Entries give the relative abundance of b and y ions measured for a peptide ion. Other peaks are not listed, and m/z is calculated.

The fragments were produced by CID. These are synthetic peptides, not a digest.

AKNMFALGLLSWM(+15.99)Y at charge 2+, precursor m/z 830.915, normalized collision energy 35
314.1823, 1 [b3]
329.1166, 29 [y2]
417.2206, 1 [b8++]
445.2228, 4 [b4]
515.1959, 19 [y3]
530.3046, 1 [b10++]
592.2912, 21 [b5]
602.2279, 32 [y4]
663.3283, 27 [b6]
666.8603, 6 [b12++]
715.3120, 41 [y5]
740.3780, 16 [b13++]
776.4124, 91 [b7]
795.3964, 1 [y13++]
833.4338, 2 [b8]
885.4175, 77 [y7]
946.5179, 63 [b9]
998.5016, 42 [y8]
1059.6019, 100 [b10]
1069.5387, 34 [y9]
1146.6340, 29 [b11]
1216.6071, 11 [y10]
1332.7133, 30 [b12]
1347.6476, 2 [y11]
1461.6906, 6 [y12]
1479.7487, 1 [b13]

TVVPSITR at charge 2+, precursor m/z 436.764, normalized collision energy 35
175.1190, 1 [y1]
201.1234, 45 [b2]
276.1666, 1 [y2]
287.1714, 7 [y5++]
300.1918, 37 [b3]
336.7056, 38 [y6++]
386.2398, 1 [y7++]
389.2507, 1 [y3]
397.2445, 1 [b4]
476.2827, 1 [y4]
484.2766, 1 [b5]
573.3355, 100 [y5]
597.3607, 1 [b6]
672.4039, 61 [y6]
698.4083, 1 [b7]
771.4723, 1 [y7]

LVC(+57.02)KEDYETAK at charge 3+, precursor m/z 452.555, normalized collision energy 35
147.1128, 2 [y1]
160.1024, 1 [y3++]
213.1598, 49 [b2]
218.1499, 1 [y2]
224.6237, 1 [y4++]
251.1463, 1 [b4++]
306.1554, 4 [y5++]
315.6676, 2 [b5++]
319.1976, 8 [y3]
373.1811, 12 [b6++]
373.1904, 12 [b3]
428.1902, 14 [y7++]
448.2402, 1 [y4]
492.2376, 16 [y8++]
501.2854, 1 [b4]
519.2341, 2 [b8++]
569.7579, 2 [b9++]
605.2764, 2 [b10++]
611.3035, 13 [y5]
621.7872, 100 [y10++]
630.3279, 1 [b5]
726.3304, 5 [y6]
745.3549, 2 [b6]
855.3730, 7 [y7]
908.4182, 1 [b7]
983.4680, 1 [y8]
1037.4608, 1 [b8]
1138.5085, 1 [b9]

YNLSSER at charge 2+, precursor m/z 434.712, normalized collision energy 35
175.1190, 3 [y1]
278.1135, 70 [b2]
296.1585, 1 [y5++]
304.1616, 3 [y2]
353.1799, 1 [y6++]
391.1936, 50 [y3]
391.1976, 50 [b3]
478.2256, 71 [y4]
478.2296, 71 [b4]
565.2617, 1 [b5]
591.3097, 100 [y5]
694.3043, 1 [b6]
705.3526, 10 [y6]

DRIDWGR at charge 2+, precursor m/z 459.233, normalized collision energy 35
175.1190, 4 [y1]
232.1404, 1 [y2]
250.6268, 1 [b4++]
272.1353, 3 [b2]
343.6665, 1 [b5++]
372.1772, 1 [b6++]
385.2194, 14 [b3]
401.7196, 100 [y6++]
418.2197, 78 [y3]
500.2463, 67 [b4]
533.2466, 6 [y4]
646.3307, 9 [y5]
686.3256, 3 [b5]
743.3471, 6 [b6]

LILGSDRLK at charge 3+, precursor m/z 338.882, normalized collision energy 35
147.1128, 1 [y1]
208.6526, 1 [y3++]
227.1754, 11 [b2]
260.1969, 1 [y2]
266.1661, 1 [y4++]
309.6821, 1 [y5++]
378.2242, 1 [b7++]
394.7349, 100 [y7++]
416.2980, 1 [y3]
434.7662, 1 [b8++]
451.2769, 7 [y8++]
484.3130, 1 [b5]
531.3250, 1 [y4]
599.3399, 1 [b6]
618.3569, 1 [y5]
675.3784, 1 [y6]
755.4410, 1 [b7]
788.4625, 1 [y7]

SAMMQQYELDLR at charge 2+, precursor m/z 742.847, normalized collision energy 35
288.2030, 30 [y2]
290.1169, 15 [b3]
403.2299, 34 [y3]
421.1574, 10 [b4]
516.3140, 30 [y4]
532.7722, 10 [y8++]
549.2159, 17 [b5]
598.2924, 32 [y9++]
645.3566, 44 [y5]
663.8127, 100 [y10++]
677.2745, 26 [b6]
699.3312, 13 [y11++]
808.4199, 60 [y6]
840.3379, 19 [b7]
936.4785, 60 [y7]
969.3805, 19 [b8]
1064.5371, 61 [y8]
1082.4645, 26 [b9]
1195.5776, 25 [y9]
1197.4915, 26 [b10]
1310.5756, 14 [b11]
1326.6180, 2 [y10]

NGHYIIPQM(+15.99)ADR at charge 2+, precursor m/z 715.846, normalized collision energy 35
290.1459, 1 [y2]
309.1306, 5 [b3]
361.1830, 1 [y3]
367.1685, 1 [y6++]
462.2403, 1 [b8++]
472.1939, 23 [b4]
480.2526, 1 [y8++]
508.2184, 1 [y4]
571.2766, 6 [b10++]
585.2780, 48 [b5]
628.7900, 4 [b11++]
630.3137, 60 [y10++]
636.2770, 4 [y5]
698.3621, 100 [b6]
733.3298, 52 [y6]
795.4148, 3 [b7]
846.4138, 29 [y7]
923.4734, 1 [b8]
959.4979, 22 [y8]
1070.5088, 1 [b9]
1122.5612, 14 [y9]
1141.5459, 1 [b10]
1256.5729, 5 [b11]
1259.6201, 1 [y10]
1316.6416, 1 [y11]